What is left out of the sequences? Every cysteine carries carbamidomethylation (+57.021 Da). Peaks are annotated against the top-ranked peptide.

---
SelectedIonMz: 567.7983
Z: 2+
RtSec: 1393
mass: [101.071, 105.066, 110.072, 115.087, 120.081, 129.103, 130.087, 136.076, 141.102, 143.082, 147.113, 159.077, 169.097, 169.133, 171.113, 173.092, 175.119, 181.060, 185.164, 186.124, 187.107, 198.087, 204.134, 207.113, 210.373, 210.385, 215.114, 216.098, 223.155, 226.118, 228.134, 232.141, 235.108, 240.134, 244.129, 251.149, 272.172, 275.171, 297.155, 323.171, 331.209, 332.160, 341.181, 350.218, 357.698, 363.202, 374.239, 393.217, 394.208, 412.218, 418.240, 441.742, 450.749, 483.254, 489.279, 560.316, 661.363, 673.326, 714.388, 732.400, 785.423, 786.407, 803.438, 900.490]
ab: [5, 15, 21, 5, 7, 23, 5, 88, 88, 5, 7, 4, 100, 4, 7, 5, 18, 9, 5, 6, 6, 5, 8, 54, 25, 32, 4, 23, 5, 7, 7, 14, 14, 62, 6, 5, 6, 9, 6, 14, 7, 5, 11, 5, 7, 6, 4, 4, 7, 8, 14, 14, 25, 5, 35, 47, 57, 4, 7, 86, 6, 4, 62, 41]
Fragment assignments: 175.119: y1 | 232.141: y2 | 331.209: y3 | 418.240: y4 | 489.279: y5 | 560.316: y6 | 661.363: y7 | 732.400: y8 | 803.438: y9 | 900.490: y10 | 450.749: y10++ | 235.108: b2 | 332.160: b3 | 215.114: y2-NH3 | 714.388: y8-H2O | 357.698: y8-H2O++ | 785.423: y9-H2O | 786.407: y9-NH3 | 393.217: y9-H2O++ | 441.742: y10-H2O++ | 207.113: a2 | 115.087: int AA-CO | 141.102: int AP-CO | 143.082: int AA | 159.077: int AS | 169.097: int AP | 173.092: int AT | 187.107: int SV | 226.118: int AAT-H2O | 240.134: int APA | 244.129: int AAT | 341.181: int PAAT | 412.218: int PAATA | 483.254: int PAATAA | 136.076: immonium Y
Interpretation: YAPAATAASVGR (prob. 0.99)
Precursor error: -0.8 ppm | Explained intensity: 76% | Bond coverage: 10 of 11 | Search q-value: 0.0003 | Measured neutral mass: 1133.582 Da

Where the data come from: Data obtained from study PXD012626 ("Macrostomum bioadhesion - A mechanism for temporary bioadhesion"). Organism: Macrostomum lignano. Conditions of this sample: strain: DV1. Digestion: trypsin. Fragmentation by HCD; spectra measured on Q Exactive.